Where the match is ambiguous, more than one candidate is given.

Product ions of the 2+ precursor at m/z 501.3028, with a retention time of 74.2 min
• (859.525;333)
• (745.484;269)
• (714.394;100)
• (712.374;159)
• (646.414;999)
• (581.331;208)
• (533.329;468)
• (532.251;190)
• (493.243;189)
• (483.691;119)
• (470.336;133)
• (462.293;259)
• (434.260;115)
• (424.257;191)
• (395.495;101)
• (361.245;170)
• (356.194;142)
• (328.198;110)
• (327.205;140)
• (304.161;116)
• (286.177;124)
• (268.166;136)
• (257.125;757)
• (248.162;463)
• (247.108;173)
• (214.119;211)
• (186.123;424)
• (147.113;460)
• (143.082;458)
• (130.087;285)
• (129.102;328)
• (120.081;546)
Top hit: AANVLATITK
Certainty: 0.99
PTMs: none; Mass error: -0.6 ppm; Intensity explained: 74%; Protein match: Methylcrotonoyl-CoA carboxylase beta chain, mitochondrial (MCCC2, Q9HCC0); Precursor neutral mass: 1000.591 Da; Termini: one end was not made by the enzyme
Ion assignments: 129.102 [y(1)-H2O]; 130.087 [y(1)-NH3]; 143.082 [b(2)]; 147.113 [y(1)]; 186.123 [int(NV-CO)]; 214.119 [int(NV)]; 248.162 [y(2)]; 257.125 [b(3)]; 268.166 [int(LAT-H2O)]; 286.177 [int(LAT)]; 327.205 [int(NVL)]; 328.198 [a(4)]; 356.194 [b(4)]; 361.245 [y(3)]; 462.293 [y(4)]; 533.329 [y(5)]; 646.414 [y(6)]; 745.484 [y(7)]; 859.525 [y(8)]

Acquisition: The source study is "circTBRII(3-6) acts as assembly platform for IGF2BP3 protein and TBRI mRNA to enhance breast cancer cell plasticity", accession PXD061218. The sample was prepared from Homo sapiens. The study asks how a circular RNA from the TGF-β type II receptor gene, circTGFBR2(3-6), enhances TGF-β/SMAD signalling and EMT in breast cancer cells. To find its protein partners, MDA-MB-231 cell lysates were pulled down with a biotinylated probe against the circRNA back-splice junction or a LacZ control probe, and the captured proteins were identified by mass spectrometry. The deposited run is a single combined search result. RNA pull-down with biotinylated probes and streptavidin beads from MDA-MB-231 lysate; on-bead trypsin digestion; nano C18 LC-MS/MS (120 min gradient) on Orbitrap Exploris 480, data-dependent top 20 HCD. Sample conditions: strain: MDA-MB-231; material: cell lysate; extract: RNA pull-down with biotinylated antisense probe, on-bead tryptic digest. Proteolytic enzyme: trypsin. Mass spectrometer: Orbitrap Exploris 480. Fragmentation method: HCD.